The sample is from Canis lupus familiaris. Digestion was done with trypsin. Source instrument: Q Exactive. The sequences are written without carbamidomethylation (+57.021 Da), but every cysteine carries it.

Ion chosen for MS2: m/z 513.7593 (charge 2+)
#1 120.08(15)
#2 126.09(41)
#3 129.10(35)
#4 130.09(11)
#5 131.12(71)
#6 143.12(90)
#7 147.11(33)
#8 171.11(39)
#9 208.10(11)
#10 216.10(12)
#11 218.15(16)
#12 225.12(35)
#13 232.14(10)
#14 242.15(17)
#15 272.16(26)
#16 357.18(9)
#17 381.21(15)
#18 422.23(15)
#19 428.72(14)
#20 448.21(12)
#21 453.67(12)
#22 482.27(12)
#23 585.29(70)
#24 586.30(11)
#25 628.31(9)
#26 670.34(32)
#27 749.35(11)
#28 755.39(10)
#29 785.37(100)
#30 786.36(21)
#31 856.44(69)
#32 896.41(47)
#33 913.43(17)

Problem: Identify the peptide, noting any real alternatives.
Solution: LQDTSTYAK
Estimated probability: 0.99

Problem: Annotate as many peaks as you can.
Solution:
129.10 y1-H2O
130.09 y1-NH3
147.11 y1
218.15 y2
225.12 b2-NH3
242.15 b2
357.18 b3
381.21 y3
448.21 y8-H2O^2+
482.27 y4
670.34 y6
785.37 y7
896.41 y8-NH3
913.43 y8

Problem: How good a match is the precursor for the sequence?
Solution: Calculated m/z 513.7587 implies an error of +1.1 ppm.

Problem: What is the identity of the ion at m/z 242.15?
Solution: The peak at m/z 242.15 is assigned to b2, which represents the first 2 residues (LQ), charge 1+.